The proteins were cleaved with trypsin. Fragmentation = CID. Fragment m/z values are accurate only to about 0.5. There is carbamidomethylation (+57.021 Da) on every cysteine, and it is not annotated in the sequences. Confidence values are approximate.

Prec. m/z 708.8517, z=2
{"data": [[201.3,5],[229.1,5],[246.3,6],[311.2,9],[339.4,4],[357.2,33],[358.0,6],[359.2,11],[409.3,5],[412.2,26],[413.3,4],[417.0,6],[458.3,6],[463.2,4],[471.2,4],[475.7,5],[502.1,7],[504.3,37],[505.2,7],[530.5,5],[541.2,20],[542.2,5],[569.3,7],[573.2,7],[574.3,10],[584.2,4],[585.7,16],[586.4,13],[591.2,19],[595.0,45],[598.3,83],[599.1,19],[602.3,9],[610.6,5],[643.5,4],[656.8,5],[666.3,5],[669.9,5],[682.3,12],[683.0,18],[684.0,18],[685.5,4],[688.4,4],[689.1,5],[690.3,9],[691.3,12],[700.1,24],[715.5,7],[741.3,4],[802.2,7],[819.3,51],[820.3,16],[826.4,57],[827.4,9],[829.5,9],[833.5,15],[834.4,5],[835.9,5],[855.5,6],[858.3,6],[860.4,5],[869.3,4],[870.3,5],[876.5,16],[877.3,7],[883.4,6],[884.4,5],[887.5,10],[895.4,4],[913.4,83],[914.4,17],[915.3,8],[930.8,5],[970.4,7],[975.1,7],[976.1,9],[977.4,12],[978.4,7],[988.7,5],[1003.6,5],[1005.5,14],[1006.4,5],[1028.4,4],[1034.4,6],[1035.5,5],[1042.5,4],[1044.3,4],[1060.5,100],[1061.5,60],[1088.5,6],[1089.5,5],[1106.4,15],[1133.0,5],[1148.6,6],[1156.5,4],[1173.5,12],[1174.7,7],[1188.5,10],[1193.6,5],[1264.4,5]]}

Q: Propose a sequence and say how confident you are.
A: DLQFSDIGETSAK(+6) - firm, 99%

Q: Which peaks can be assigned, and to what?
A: 1060.5 [y10]; 913.4 [y9]; 598.3 [y6]; 1061.5 [y10 isotope]; 826.4 [y8]; 819.3 [b7]; 595.0 [y11(2+)]; 504.3 [b4]; 357.2 [b3]; 412.2 [y4]; 700.1 [precursor-18(2+)]; 541.2 [y5]; 599.1 [y6 isotope]; 591.2 [b5]; 914.4 [y9 isotope]; 820.3 [b7 isotope]; 585.7 [y11-18(2+)]; 876.5 [b8]; 1106.4 [b10]; 1005.5 [b9]; 977.4 [a9]; 1188.5 [y11]; 574.3 [b5-17]; 311.2 [y3]; 827.4 [y8 isotope]; 573.2 [b5-18]; 505.2 [b4 isotope]; 877.3 [b8 isotope]; 858.3 [b8-18]; 358.0 [b3 isotope]; 1088.5 [b10-18]; 229.1 [b2]; 542.2 [y5 isotope]; 1006.4 [b9 isotope]; 1264.4 [b12]; 1193.6 [b11]; 895.4 [y9-18]; 413.3 [y4 isotope]; 1042.5 [y10-18]

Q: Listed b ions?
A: b2, b3, b4, b5, b7, b8, b9, b10, b11 and b12.